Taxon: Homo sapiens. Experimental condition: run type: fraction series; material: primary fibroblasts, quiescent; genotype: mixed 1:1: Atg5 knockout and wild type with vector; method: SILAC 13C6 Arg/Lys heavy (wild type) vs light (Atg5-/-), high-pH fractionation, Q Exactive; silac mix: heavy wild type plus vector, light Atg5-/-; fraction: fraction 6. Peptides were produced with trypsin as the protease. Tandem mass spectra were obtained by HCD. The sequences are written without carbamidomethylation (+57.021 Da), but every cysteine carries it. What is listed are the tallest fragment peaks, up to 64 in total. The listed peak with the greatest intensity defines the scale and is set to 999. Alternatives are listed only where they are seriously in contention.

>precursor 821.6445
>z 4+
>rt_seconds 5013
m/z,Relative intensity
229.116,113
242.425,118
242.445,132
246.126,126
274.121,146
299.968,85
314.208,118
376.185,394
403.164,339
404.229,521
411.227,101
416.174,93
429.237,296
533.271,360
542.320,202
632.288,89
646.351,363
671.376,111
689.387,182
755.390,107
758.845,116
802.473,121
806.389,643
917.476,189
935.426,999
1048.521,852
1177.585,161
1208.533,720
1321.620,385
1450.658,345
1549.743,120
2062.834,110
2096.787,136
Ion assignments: int(LD) (229.116), int(LC-CO) (246.126), int(LC) (274.121), b3 (314.208), int(DLF) (376.185), int(ELC) (403.164), y3 (404.229), b4-H2O (411.227), b4 (429.237), y4 (533.271), b5 (542.320), y5 (646.351), b6-H2O (671.376), b6 (689.387), b7 (802.473), y6 (806.389), y7 (935.426), b9 (1048.521), b10 (1177.585), y9 (1208.533), y10 (1321.620), y11 (1450.658), y12 (1549.743)
Likeliest peptide: SLLDLFLDMEAATGQEVELCLECIEWAK (confident)
PTMs: only the fixed ones; Elemental formula: C144H227N33O48S3; Observed mass: 3282.549 Da; Stretches of unproven order: S1-L3, D8-M9, A11-E16, C20-L21, W26-K28